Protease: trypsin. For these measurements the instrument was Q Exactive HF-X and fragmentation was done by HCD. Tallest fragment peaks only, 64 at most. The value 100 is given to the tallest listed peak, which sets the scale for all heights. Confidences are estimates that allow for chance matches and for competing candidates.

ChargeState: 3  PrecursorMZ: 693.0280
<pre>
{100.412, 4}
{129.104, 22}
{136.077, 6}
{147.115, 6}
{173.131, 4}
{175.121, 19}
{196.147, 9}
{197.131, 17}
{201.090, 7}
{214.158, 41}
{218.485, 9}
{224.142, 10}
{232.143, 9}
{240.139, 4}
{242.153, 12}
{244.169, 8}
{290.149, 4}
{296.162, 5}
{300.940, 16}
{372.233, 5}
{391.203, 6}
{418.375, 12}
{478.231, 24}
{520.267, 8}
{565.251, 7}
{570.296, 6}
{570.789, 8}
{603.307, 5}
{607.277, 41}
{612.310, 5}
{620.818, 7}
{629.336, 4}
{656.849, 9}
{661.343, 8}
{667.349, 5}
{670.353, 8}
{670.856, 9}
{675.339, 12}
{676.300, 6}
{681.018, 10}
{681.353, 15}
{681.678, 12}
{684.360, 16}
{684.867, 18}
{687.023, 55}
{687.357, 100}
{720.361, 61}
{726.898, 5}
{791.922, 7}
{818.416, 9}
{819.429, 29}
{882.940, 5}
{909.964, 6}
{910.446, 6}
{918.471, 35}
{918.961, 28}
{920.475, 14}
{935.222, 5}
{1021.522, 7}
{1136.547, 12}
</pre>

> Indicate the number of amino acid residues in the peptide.
The peptide is 18 residues long.

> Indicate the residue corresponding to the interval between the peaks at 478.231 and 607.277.
The difference is 129.046, which corresponds to glutamate (E), residue mass 129.043.

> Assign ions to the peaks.
175.121 -> y1; 201.090 -> int AE; 214.158 -> a2; 224.142 -> b2-18; 242.153 -> b2; 290.149 -> y2; 296.162 -> b3-17; 391.203 -> y3; 478.231 -> y4; 520.267 -> b9-17^2+; 570.296 -> b10-18^2+; 570.789 -> b10-17^2+; 607.277 -> y5; 620.818 -> b11-18^2+; 667.349 -> b6-17; 670.353 -> b12-18^2+; 670.856 -> b12-17^2+; 684.360 -> b6; 687.023 -> parent-18^3+; 687.357 -> parent-17^3+; 720.361 -> y6; 726.898 -> b13-18^2+; 791.922 -> b14-17^2+; 818.416 -> y14^2+; 819.429 -> y7; 882.940 -> y15^2+; 909.964 -> y16-17^2+; 918.471 -> y16^2+; 920.475 -> y8; 1021.522 -> y9; 1136.547 -> y10

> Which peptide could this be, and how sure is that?
- QIAEKNEKDTTVLESTDR [confident, 99%]